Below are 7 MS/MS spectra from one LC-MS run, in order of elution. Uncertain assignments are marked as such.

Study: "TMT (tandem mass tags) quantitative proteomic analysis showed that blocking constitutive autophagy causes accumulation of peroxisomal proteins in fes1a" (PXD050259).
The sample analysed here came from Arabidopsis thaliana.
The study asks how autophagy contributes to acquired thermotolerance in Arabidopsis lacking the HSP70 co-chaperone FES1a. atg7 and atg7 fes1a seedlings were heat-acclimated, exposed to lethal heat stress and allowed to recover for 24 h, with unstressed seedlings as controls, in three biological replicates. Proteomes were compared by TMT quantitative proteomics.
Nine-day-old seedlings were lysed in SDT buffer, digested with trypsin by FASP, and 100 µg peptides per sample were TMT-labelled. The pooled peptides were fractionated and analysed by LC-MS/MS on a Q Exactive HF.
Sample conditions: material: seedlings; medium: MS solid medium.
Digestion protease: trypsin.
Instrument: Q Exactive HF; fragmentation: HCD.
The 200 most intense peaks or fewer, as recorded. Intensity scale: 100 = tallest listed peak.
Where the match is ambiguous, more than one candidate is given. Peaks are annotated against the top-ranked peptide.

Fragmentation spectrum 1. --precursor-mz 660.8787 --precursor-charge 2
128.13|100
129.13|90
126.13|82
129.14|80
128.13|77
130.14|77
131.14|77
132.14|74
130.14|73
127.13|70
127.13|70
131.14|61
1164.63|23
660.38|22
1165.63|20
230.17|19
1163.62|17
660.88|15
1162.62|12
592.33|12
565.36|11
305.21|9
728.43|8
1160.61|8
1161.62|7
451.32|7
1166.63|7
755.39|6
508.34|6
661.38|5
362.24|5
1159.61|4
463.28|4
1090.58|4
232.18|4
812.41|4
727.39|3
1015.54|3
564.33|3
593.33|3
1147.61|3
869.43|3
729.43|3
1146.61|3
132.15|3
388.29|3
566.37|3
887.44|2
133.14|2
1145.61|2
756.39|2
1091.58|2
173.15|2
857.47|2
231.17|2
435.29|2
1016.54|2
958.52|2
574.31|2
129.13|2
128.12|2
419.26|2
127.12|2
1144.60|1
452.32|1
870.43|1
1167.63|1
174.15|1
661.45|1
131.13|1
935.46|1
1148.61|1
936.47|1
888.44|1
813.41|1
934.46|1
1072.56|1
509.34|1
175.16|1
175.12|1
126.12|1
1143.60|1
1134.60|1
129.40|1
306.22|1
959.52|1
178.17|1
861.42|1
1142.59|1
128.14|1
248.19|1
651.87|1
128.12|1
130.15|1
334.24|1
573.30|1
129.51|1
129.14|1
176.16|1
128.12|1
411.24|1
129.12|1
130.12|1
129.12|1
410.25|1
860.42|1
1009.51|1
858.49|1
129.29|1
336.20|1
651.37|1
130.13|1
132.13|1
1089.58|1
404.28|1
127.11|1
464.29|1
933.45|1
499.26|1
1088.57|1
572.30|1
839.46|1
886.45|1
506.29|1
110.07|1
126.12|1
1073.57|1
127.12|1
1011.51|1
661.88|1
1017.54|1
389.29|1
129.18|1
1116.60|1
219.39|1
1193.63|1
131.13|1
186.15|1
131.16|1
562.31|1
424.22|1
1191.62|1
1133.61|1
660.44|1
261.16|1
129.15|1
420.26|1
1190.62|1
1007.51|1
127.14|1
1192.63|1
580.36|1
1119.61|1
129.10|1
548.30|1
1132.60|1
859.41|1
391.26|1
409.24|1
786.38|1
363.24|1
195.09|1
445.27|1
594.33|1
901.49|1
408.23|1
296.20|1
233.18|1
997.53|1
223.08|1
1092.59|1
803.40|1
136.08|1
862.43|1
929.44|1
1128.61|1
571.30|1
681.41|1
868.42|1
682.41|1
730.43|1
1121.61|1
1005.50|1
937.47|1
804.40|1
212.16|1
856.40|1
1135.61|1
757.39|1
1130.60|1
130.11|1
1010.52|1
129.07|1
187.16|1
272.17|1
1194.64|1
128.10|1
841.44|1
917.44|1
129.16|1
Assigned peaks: y(1) 451.32, y(2) 508.34, y(3) 565.36, y(4) 728.43, y(5) 857.47, y(6) 958.52, b(1) 362.24, b(2) 463.28, b(3) 592.33, b(4) 755.39, b(5) 812.41, b(6) 869.43, y(5)-H2O 839.46, b(2)-H2O 445.27, b(3)-H2O 574.31, a(1) 334.24, a(2) 435.29, a(3) 564.33, a(4) 727.39, a(6) 841.44, prec-H2O(2+) 651.37, prec-NH3(2+) 651.87, prec(2+) 660.38, immonium Y 136.08, tag ion 305.21, tag reporter 126.12, tag reporter 126.12, tag reporter 126.13, tag reporter 127.12, tag reporter 127.13, tag reporter 127.13, tag reporter 128.12, tag reporter 128.13, tag reporter 128.13, tag reporter 128.14, tag reporter 129.13, tag reporter 129.13, tag reporter 129.14, tag reporter 129.14, tag reporter 130.14, tag reporter 130.14, tag reporter 130.15, tag reporter 131.13, tag reporter 131.14, tag reporter 131.14, tag reporter 132.14, tag reporter 132.15, tag reporter 133.14, tag ion isotope 306.22, b(1) isotope 363.24, y(1) isotope 452.32, b(2) isotope 464.29, y(2) isotope 509.34, y(3) isotope 566.37, b(3) isotope 593.33, b(3) 2nd isotope 594.33, prec(2+) isotope 660.88, prec(2+) 2nd isotope 661.38, prec(2+) 3rd isotope 661.88, y(4) isotope 729.43, y(4) 2nd isotope 730.43, b(4) isotope 756.39, b(4) 2nd isotope 757.39, b(5) isotope 813.41, b(6) isotope 870.43, y(6) isotope 959.52
Top candidate: [+304.2071]-GTEYGGK[+304.2071] selected as M+1
Estimated confidence: very strong
Explained intensity: 83%

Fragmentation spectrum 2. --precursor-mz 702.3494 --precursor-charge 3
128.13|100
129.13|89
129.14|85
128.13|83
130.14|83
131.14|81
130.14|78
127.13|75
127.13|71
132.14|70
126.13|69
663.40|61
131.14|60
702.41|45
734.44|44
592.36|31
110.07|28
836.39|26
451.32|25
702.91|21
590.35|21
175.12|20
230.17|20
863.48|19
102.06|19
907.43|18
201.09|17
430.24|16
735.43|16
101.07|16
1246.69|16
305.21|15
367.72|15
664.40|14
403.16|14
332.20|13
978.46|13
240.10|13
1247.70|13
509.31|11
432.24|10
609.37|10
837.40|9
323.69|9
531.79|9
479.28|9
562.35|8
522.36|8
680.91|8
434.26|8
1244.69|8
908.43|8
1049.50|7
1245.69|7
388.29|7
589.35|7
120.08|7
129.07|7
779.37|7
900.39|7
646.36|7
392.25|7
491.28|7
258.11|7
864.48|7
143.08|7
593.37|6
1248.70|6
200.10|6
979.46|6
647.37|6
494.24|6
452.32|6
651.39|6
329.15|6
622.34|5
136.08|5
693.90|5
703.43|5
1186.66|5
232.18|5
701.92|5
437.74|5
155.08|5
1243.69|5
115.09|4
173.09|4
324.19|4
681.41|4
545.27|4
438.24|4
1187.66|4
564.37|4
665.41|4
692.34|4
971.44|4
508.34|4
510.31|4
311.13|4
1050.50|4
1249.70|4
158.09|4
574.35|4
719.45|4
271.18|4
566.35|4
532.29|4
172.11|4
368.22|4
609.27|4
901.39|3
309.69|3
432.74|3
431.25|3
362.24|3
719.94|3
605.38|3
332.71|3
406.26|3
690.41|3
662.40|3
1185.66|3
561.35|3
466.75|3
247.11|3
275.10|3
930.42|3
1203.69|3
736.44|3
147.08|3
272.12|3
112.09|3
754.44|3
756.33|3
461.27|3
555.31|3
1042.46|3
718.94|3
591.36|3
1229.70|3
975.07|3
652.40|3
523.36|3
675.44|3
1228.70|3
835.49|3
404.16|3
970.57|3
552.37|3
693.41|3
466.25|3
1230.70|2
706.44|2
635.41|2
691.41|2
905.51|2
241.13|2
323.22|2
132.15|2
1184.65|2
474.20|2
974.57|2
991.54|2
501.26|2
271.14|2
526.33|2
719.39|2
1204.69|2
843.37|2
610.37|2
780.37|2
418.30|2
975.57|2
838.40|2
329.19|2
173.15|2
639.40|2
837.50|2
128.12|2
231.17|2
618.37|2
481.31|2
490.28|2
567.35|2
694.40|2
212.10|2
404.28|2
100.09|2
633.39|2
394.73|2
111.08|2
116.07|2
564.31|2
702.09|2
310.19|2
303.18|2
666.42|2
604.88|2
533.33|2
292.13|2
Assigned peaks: y(1) 175.12, y(4) 494.24, y(5) 609.27, y(6) 756.33, y(7) 843.37, y(8) 900.39, y(10) 1042.46, b(1) 392.25, b(2) 479.28, b(3) 592.36, b(4) 663.40, b(5) 734.44, b(6) 863.48, b(7) 991.54, y(1)-NH3 158.09, y(3)-CH4SO 329.19, y(4)-CH4SO 430.24, y(5)-CH4SO 545.27, y(6)-CH4SO 692.34, y(7)-CH4SO 779.37, y(8)-CH4SO 836.39, y(9)-CH4SO 907.43, y(10)-CH4SO 978.46, y(11)-CH4SO 1049.50, b(2)-H2O 461.27, b(3)-H2O 574.35, a(3) 564.37, a(4) 635.41, a(5) 706.44, a(6) 835.49, internal AAG 200.10, internal QAA 271.14, internal AAE 272.12, internal GSF 292.13, internal AEQ-H2O 311.13, internal AEQ 329.15, immonium Q 101.07, immonium E 102.06, immonium R-NH3 112.09, immonium F 120.08, tag ion 305.21, tag reporter 126.13, tag reporter 127.13, tag reporter 127.13, tag reporter 128.12, tag reporter 128.13, tag reporter 128.13, tag reporter 129.13, tag reporter 129.14, tag reporter 130.14, tag reporter 130.14, tag reporter 131.14, tag reporter 131.14, tag reporter 132.14, tag reporter 132.15, y(4)-CH4SO isotope 431.25, b(3) isotope 593.37, b(4) isotope 664.40, b(4) 2nd isotope 665.41, b(4) 3rd isotope 666.42, b(5) isotope 735.43, b(5) 2nd isotope 736.44, y(7)-CH4SO isotope 780.37, y(8)-CH4SO isotope 837.40, y(8)-CH4SO 2nd isotope 838.40, b(6) isotope 864.48, y(8) isotope 901.39, y(9)-CH4SO isotope 908.43, y(10)-CH4SO isotope 979.46, y(11)-CH4SO isotope 1050.50
Top candidate: [+304.2071]-SSLAAEQAAAGSFDTAM[+15.9949]R selected as M+1
Estimated confidence: very strong
Explained intensity: 67%

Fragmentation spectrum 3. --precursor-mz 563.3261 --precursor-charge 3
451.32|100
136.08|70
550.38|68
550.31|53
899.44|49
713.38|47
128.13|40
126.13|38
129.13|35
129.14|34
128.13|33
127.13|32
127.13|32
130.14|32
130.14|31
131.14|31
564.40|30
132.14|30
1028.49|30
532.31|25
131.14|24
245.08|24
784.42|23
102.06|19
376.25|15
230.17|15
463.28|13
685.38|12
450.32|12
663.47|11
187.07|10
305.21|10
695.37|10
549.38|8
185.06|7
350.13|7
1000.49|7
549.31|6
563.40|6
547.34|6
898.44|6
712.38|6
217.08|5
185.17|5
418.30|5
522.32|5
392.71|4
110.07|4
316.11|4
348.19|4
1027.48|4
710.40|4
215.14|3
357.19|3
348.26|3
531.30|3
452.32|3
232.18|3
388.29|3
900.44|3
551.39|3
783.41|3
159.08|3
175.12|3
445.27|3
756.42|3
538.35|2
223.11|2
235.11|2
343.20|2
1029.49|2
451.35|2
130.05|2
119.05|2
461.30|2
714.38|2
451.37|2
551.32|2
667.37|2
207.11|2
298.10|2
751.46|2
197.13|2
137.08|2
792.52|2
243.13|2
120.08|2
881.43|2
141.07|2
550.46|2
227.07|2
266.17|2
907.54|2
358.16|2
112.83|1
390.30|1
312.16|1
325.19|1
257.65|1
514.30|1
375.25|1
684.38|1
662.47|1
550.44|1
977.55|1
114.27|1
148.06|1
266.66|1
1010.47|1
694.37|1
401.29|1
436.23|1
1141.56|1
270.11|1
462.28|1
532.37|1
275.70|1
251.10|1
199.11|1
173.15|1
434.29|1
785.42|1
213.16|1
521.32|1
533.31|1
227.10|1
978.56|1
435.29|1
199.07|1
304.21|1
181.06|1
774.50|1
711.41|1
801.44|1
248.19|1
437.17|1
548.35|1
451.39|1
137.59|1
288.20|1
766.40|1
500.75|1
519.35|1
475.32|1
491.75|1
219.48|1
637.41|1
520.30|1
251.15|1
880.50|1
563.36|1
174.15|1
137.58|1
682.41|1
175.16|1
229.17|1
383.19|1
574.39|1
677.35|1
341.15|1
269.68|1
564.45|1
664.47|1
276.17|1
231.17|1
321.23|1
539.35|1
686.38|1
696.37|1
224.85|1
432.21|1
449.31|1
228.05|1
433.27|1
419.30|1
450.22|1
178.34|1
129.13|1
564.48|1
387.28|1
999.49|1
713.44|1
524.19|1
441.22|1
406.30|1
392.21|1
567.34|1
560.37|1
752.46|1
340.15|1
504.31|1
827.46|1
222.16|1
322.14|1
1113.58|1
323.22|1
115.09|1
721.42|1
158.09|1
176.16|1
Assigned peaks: y(1) 175.12, y(2) 288.20, y(3) 401.29, y(4) 538.35, y(4)(2+) 269.68, y(5) 637.41, y(6) 751.46, y(7) 880.50, y(8) 977.55, b(1) 418.30, b(2) 547.34, b(3) 710.40, y(1)-NH3 158.09, y(4)-NH3 521.32, a(1) 390.30, a(2) 519.35, a(3) 682.41, immonium E 102.06, immonium H 110.07, immonium Y 136.08, tag ion 305.21, tag reporter 126.13, tag reporter 127.13, tag reporter 127.13, tag reporter 128.13, tag reporter 128.13, tag reporter 129.13, tag reporter 129.13, tag reporter 129.14, tag reporter 130.14, tag reporter 130.14, tag reporter 131.14, tag reporter 131.14, tag reporter 132.14, immonium Y isotope 137.08, b(1) isotope 419.30, y(4)-NH3 isotope 522.32, y(4) isotope 539.35, b(2) isotope 548.35, b(3) isotope 711.41, y(6) isotope 752.46, y(8) isotope 978.56
Top candidate: [+304.2071]-IEYPENVHLIR selected as M+1
Estimated confidence: very weak

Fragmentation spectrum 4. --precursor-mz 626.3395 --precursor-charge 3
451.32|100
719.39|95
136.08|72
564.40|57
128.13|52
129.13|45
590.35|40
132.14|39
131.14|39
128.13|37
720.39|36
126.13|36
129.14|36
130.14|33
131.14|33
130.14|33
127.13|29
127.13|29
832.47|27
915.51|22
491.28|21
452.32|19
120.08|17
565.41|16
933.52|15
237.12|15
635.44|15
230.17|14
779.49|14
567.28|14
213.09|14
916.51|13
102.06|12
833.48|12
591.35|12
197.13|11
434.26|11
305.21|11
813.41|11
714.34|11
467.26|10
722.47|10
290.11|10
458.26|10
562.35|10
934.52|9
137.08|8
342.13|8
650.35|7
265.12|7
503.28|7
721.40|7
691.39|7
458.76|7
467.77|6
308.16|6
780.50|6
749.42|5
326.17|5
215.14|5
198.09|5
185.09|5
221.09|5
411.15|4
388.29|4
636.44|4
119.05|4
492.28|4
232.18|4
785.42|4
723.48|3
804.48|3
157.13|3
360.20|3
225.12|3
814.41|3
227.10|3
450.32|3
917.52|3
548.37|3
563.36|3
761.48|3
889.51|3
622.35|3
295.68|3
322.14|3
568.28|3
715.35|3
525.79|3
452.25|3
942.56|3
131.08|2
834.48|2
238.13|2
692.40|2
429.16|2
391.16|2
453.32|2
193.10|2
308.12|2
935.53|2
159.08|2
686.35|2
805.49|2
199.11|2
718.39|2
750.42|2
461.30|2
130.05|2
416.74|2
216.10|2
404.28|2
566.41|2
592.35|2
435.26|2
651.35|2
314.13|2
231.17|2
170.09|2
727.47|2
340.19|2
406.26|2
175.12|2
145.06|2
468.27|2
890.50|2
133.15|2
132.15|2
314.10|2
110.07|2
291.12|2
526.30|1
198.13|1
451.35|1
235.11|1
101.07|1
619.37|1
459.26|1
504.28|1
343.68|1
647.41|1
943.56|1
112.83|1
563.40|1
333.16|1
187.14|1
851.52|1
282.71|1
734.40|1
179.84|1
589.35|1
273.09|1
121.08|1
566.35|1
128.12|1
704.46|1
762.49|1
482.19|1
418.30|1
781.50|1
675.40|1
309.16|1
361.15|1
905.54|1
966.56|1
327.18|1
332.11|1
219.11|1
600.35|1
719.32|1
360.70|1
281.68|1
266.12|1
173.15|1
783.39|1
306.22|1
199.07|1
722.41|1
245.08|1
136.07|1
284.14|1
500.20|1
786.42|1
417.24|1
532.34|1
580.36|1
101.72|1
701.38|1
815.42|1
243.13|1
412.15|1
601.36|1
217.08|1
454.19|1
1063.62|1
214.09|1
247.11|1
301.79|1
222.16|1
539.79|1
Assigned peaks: y(1) 451.32, y(2) 564.40, y(2)(2+) 282.71, y(3) 635.44, y(4) 722.47, y(5) 851.52, b(1) 452.25, b(2) 567.28, b(3) 714.34, b(4) 813.41, y(4)-H2O 704.46, b(2)-CH4SO 503.28, b(3)-CH4SO 650.35, b(4)-CH4SO 749.42, a(3) 686.35, a(4) 785.42, internal DES-H2O 314.10, internal DES 332.11, internal PDE 342.13, internal PDES 429.16, internal PDESA 500.20, immonium E 102.06, immonium F 120.08, tag ion 305.21, tag reporter 126.13, tag reporter 127.13, tag reporter 127.13, tag reporter 128.12, tag reporter 128.13, tag reporter 128.13, tag reporter 129.13, tag reporter 129.14, tag reporter 130.14, tag reporter 130.14, tag reporter 131.14, tag reporter 131.14, tag reporter 132.14, tag reporter 132.15, tag reporter 133.15, immonium F isotope 121.08, tag ion isotope 306.22, y(1) isotope 452.32, y(1) 2nd isotope 453.32, b(2)-CH4SO isotope 504.28, y(2) isotope 565.41, y(2) 2nd isotope 566.41, b(2) isotope 568.28, y(3) isotope 636.44, b(3)-CH4SO isotope 651.35, b(3) isotope 715.35, y(4) isotope 723.48, b(4)-CH4SO isotope 750.42, a(4) isotope 786.42, b(4) isotope 814.41
Top candidate: [+304.2071]-M[+15.9949]DFVPDESAIK[+304.2071] selected as M+1
Estimated confidence: very strong
Explained intensity: 51%

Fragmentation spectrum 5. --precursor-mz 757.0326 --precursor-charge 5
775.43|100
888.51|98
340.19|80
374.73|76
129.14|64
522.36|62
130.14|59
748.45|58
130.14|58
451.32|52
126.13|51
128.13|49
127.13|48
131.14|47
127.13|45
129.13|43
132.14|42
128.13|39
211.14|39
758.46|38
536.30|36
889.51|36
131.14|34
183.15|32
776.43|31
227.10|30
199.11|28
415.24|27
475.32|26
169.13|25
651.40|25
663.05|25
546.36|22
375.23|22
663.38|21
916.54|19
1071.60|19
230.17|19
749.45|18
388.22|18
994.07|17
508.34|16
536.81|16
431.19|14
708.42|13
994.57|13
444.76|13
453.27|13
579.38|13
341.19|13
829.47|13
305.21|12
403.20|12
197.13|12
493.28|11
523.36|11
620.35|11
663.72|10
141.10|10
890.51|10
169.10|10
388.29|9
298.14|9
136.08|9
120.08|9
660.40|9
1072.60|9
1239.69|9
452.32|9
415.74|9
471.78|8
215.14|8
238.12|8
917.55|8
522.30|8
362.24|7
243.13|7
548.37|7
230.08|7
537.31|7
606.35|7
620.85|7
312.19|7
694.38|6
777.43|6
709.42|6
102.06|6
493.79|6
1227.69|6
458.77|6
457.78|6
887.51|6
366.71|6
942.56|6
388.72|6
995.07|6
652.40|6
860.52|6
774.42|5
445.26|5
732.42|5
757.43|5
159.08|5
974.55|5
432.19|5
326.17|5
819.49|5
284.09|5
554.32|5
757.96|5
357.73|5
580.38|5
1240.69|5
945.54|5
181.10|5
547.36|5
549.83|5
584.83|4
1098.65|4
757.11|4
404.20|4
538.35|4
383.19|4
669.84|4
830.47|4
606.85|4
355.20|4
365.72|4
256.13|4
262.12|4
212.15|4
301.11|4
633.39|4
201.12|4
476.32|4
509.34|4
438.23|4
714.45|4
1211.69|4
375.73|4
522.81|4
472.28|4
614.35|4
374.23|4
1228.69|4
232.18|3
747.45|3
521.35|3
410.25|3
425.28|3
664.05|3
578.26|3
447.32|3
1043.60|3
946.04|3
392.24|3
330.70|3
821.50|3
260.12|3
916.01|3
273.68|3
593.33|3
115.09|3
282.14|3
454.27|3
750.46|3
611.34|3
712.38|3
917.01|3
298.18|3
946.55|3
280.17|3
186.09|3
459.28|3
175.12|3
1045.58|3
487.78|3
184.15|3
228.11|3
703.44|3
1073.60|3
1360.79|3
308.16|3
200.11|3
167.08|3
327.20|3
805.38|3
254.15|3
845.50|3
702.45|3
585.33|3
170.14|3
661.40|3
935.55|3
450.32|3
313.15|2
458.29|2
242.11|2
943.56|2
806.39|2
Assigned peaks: y(1) 451.32, y(2) 522.36, y(3) 651.40, y(4) 748.45, y(4)(2+) 374.73, y(5) 819.49, y(5)(2+) 410.25, y(6) 916.54, y(6)(2+) 458.77, y(7) 1045.58, b(1) 362.24, b(2) 475.32, b(3) 546.36, b(4) 660.40, b(5) 775.43, b(6) 888.51, b(8) 1098.65, b(9) 1227.69, y(3)-H2O 633.39, y(4)-H2O(2+) 365.72, y(18)-H2O(2+) 1211.69, a(2) 447.32, a(6) 860.52, internal PA-CO 141.10, internal GT 159.08, internal PA 169.10, internal PV-CO 169.13, internal TP-H2O 181.10, internal LP-CO 183.15, internal AN 186.09, internal PV 197.13, internal TP 199.11, internal LP 211.14, internal LE-CO 215.14, internal EP 227.10, internal ND 230.08, internal GTP-H2O 238.12, internal LE 243.13, internal GTP 256.13, internal TPV-H2O 280.17, internal PPS 282.14, internal EPA 298.14, internal TPV 298.18, internal AND 301.11, internal DLP 326.17, internal PLE 340.19, internal GTPV 355.20, internal LPLE 453.27, internal PPSK[+304.2071] 714.45, internal PSK[+304.2071]D 732.42, internal PPSK[+304.2071]D 829.47, immonium E 102.06, tag ion 305.21, tag reporter 126.13, tag reporter 127.13, tag reporter 127.13, tag reporter 128.13, tag reporter 128.13, tag reporter 129.13, tag reporter 129.14, tag reporter 130.14, tag reporter 130.14, tag reporter 131.14, tag reporter 131.14, tag reporter 132.14, internal PV-CO isotope 170.14, internal LP-CO isotope 184.15, internal TP isotope 200.11, internal LP isotope 212.15, internal EP isotope 228.11, internal PLE isotope 341.19, y(4)(2+) isotope 375.23, y(4)(2+) 2nd isotope 375.73, y(1) isotope 452.32, internal LPLE isotope 454.27, y(6)(2+) isotope 459.28, b(2) isotope 476.32, y(2) isotope 523.36, b(3) isotope 547.36, y(3) isotope 652.40, b(4) isotope 661.40, y(4) isotope 749.45, y(4) 2nd isotope 750.46, b(5) isotope 776.43, b(5) 2nd isotope 777.43, internal PPSK[+304.2071]D isotope 830.47, b(6) isotope 889.51, b(6) 2nd isotope 890.51, y(6) isotope 917.55, b(9) isotope 1228.69
Top candidate: [+304.2071]-GLANDLPLELIGTPVPPSK[+304.2071]DVEPAPEAK[+304.2071] selected as M+1
Estimated confidence: strong
Explained intensity: 70%

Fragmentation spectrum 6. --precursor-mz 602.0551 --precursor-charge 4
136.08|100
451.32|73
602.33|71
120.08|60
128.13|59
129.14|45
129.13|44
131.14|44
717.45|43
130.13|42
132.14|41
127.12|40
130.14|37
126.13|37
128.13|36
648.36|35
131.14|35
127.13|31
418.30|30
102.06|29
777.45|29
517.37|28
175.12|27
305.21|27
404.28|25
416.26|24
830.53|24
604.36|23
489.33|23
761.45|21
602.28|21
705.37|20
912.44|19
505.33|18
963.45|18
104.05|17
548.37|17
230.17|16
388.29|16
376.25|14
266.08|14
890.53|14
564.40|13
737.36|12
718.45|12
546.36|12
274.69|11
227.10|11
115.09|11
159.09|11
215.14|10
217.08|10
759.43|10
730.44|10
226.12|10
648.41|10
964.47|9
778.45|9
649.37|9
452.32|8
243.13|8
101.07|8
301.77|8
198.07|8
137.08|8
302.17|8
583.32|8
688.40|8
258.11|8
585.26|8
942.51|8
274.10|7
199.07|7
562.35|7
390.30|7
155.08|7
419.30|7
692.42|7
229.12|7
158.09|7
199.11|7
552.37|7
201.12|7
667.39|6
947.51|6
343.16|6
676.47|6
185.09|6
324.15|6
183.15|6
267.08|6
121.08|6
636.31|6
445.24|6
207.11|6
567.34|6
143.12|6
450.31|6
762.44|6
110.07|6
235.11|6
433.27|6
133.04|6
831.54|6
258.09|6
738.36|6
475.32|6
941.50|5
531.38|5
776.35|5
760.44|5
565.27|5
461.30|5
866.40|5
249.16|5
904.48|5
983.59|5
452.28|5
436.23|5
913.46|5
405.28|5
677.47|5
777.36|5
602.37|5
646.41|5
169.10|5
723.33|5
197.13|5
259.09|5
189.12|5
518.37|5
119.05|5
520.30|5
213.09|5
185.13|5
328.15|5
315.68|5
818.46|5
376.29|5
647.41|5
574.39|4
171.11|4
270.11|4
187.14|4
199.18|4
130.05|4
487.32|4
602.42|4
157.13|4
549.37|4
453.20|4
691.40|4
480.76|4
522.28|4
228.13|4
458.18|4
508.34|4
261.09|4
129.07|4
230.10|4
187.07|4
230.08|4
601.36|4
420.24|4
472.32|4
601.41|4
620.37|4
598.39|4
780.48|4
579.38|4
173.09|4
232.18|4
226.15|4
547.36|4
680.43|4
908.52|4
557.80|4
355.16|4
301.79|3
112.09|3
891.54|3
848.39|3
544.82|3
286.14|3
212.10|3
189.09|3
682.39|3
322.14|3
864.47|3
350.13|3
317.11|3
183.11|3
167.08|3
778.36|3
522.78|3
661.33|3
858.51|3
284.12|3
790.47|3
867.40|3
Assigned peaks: y(1) 175.12, y(3) 436.23, y(4) 565.27, y(5) 636.31, y(6) 737.36, y(7) 866.40, y(8) 963.45, b(1) 418.30, b(2) 517.37, b(3) 648.41, b(4) 777.45, b(5) 890.53, y(1)-NH3 158.09, y(7)-H2O 848.39, b(4)-H2O 759.43, a(1) 390.30, internal TPE 328.15, internal YAD 350.13, immonium E 102.06, immonium M 104.05, immonium R-NH3 112.09, immonium F 120.08, immonium Y 136.08, tag ion 305.21, tag reporter 126.13, tag reporter 127.12, tag reporter 127.13, tag reporter 128.13, tag reporter 128.13, tag reporter 129.13, tag reporter 129.14, tag reporter 130.13, tag reporter 130.14, tag reporter 131.14, tag reporter 131.14, tag reporter 132.14, immonium F isotope 121.08, immonium Y isotope 137.08, b(1) isotope 419.30, b(2) isotope 518.37, y(6) isotope 738.36, b(4)-H2O isotope 760.44, b(4) isotope 778.45, y(7) isotope 867.40, b(5) isotope 891.54
Top candidate: [+304.2071]-IVMELYADTTPETAENFR selected as M+1
Estimated confidence: very strong
Explained intensity: 44%

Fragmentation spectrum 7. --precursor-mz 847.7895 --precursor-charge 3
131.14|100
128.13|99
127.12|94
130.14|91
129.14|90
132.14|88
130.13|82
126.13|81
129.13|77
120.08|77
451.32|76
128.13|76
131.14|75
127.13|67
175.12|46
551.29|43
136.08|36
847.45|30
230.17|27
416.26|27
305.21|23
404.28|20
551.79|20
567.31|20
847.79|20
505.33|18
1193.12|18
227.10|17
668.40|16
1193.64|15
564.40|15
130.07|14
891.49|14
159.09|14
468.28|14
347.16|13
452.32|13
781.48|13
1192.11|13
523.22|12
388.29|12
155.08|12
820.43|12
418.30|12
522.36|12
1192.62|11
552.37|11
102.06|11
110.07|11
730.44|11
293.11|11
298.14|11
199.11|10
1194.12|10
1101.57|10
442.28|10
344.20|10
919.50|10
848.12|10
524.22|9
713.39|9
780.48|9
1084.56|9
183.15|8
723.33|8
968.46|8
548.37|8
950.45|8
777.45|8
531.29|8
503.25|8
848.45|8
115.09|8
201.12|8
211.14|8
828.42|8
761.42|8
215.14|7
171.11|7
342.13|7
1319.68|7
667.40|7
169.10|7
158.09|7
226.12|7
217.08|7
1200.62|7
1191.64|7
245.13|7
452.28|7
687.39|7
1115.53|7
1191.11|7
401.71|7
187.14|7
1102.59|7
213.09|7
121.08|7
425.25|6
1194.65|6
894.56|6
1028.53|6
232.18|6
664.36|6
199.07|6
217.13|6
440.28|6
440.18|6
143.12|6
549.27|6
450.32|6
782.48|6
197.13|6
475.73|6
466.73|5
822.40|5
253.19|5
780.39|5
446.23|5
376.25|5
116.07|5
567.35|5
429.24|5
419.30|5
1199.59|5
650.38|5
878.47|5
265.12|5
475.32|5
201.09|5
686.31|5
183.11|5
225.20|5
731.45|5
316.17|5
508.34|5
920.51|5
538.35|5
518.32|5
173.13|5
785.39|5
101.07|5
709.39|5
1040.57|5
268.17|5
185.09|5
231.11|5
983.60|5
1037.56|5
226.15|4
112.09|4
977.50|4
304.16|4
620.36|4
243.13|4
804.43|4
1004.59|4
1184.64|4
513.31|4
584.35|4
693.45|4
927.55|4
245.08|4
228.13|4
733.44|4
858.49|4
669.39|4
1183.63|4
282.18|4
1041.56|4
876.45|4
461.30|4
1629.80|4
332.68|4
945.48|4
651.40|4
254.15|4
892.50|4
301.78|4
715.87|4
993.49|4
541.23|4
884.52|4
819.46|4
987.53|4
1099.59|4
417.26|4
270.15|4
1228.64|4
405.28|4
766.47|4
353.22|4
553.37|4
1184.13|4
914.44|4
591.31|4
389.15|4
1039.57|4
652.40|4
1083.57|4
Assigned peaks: y(1) 175.12, y(4) 416.26, y(5) 531.29, y(6) 687.39, y(6)(2+) 344.20, y(7)(2+) 401.71, y(10) 1101.57, y(10)(2+) 551.29, y(13)(2+) 715.87, y(14)(2+) 780.39, b(1) 468.28, b(2) 567.35, b(3) 668.40, b(4) 781.48, b(5) 894.56, b(19)(2+) 1183.63, y(1)-NH3 158.09, y(7)-NH3 785.39, y(8)-NH3 914.44, y(19)-NH3(2+) 1028.53, b(3)-H2O 650.38, a(1) 440.28, prec(3+) 847.45, immonium E 102.06, immonium R-NH3 112.09, immonium Y 136.08, tag ion 305.21, tag reporter 126.13, tag reporter 127.12, tag reporter 127.13, tag reporter 128.13, tag reporter 128.13, tag reporter 129.13, tag reporter 129.14, tag reporter 130.13, tag reporter 130.14, tag reporter 131.14, tag reporter 131.14, tag reporter 132.14, y(4) isotope 417.26, y(10)(2+) isotope 551.79, b(4) isotope 782.48, prec(3+) isotope 847.79, prec(3+) 2nd isotope 848.12, prec(3+) 3rd isotope 848.45, b(19)(2+) isotope 1184.13, b(19)(2+) 2nd isotope 1184.64
Top candidate: [+304.2071]-YVTLLSETLDGLEDRDAVAR selected as M+1
Estimated confidence: very strong
Explained intensity: 54%